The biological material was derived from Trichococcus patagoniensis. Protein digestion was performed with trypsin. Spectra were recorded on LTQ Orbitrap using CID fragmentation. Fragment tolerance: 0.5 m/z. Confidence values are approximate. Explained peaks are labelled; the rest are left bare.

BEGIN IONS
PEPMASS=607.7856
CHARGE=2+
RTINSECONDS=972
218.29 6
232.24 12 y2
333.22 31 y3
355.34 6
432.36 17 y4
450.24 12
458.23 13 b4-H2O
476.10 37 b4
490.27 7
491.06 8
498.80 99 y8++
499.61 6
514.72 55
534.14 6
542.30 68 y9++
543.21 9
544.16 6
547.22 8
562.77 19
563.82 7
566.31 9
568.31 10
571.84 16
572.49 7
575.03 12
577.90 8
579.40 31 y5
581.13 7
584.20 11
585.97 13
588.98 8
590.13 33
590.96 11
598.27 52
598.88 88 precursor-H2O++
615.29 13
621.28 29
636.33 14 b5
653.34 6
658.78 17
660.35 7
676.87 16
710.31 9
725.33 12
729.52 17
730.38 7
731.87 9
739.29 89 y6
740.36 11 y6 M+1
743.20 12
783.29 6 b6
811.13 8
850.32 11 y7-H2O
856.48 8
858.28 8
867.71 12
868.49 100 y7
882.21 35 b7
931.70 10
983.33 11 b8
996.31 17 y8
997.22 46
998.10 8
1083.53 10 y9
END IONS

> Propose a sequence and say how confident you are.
{"MSKEC(cam)FVTGR": "99%"}

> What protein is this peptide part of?
Large ribosomal subunit protein bL28 (rpmB, A0A2T5IAH3), residues 1 to 10.